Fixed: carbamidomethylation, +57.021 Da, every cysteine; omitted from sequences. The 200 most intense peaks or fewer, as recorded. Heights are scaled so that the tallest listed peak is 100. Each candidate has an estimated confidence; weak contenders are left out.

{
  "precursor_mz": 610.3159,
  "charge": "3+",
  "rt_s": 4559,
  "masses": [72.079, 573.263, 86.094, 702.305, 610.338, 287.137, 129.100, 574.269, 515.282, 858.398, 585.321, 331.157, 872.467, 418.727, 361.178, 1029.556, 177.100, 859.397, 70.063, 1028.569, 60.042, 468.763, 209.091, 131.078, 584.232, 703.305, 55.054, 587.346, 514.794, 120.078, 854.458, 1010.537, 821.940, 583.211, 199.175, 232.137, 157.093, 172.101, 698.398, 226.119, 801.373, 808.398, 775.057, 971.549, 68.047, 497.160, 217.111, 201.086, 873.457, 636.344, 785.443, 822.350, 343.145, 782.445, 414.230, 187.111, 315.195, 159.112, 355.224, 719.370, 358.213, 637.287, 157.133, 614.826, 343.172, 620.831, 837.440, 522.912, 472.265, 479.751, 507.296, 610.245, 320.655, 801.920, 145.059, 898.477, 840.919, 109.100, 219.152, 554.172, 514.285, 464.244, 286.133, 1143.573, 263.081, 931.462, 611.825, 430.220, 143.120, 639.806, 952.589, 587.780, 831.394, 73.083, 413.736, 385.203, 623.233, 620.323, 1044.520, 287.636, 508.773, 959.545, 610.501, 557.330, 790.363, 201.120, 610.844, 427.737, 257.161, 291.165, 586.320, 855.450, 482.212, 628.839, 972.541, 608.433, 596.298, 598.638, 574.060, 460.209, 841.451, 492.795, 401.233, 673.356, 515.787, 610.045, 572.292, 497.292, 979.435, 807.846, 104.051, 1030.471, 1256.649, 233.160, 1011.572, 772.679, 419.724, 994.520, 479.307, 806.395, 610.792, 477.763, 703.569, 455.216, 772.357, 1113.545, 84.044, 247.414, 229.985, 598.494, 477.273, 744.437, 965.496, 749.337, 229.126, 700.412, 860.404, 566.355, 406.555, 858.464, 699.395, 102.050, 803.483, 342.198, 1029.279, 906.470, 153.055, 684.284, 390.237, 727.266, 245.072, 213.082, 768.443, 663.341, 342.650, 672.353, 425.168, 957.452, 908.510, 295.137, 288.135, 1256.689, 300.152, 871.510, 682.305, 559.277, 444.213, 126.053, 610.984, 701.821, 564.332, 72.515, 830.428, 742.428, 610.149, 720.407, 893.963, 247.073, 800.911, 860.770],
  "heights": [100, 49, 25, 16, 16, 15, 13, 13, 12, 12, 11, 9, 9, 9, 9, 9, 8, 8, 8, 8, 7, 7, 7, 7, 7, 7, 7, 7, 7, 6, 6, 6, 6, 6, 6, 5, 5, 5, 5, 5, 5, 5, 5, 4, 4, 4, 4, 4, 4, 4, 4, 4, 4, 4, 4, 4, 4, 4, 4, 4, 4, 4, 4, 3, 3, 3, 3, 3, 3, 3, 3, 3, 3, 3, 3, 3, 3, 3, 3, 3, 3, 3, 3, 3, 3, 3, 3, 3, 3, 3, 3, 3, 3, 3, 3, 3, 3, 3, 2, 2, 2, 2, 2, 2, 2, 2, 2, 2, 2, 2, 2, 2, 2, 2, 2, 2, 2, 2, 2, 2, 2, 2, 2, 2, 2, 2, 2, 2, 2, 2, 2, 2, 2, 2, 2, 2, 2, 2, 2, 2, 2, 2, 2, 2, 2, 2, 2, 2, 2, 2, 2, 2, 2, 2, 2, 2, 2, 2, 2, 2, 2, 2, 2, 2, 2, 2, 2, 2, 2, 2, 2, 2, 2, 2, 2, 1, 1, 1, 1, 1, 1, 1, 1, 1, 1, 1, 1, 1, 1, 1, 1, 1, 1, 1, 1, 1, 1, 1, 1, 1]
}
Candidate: DLKDILSSVGVEPDEGR [very strong]
Modifications: none
Precursor error: +2.4 ppm
Matched intensity: 44%
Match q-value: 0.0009
Cleavage: one end was not made by the enzyme
Order not fixed by the main ion series: D1-L2, K3-I5, P13-D14, G16-R17
Peaks accounted for: 232.14 [y2], 361.18 [y3], 573.26 [y5], 287.14 [y5++], 702.31 [y6], 801.37 [y7], 858.40 [y8], 957.45 [y9], 800.91 [y15++], 585.32 [b5], 698.40 [b6], 785.44 [b7], 872.47 [b8], 971.55 [b9], 1028.57 [b10], 514.79 [b10++], 1256.69 [b12], 628.84 [b12++], 343.17 [y3-H2O], 684.28 [y6-H2O], 342.65 [y6-H2O++], 343.15 [y6-NH3++], 455.22 [b4-NH3], 854.46 [b8-H2O], 855.45 [b8-NH3], 427.74 [b8-H2O++], 477.27 [b9-H2O++], 477.76 [b9-NH3++], 1010.54 [b10-H2O], 620.32 [b12-NH3++], 201.12 [a2], 557.33 [a5], 70.06 [imm P], 72.08 [imm V], 84.04 [imm E-H2O], 86.09 [imm L/I], 73.08 [imm V 13C], 287.64 [y5++ 13C], 288.14 [y5++ 13C2], 574.27 [y5 13C], 586.32 [b5 13C], 620.83 [b12-NH3++ 13C], 699.40 [b6 13C], 703.31 [y6 13C], 859.40 [y8 13C], 860.40 [y8 13C2]

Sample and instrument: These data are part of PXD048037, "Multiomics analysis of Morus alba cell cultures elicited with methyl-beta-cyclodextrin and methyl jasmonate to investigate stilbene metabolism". Species of origin: Morus alba. Protein cleavage by trypsin. Spectra were acquired by CID fragmentation; the instrument was 6550 iFunnel Q-TOF LC/MS.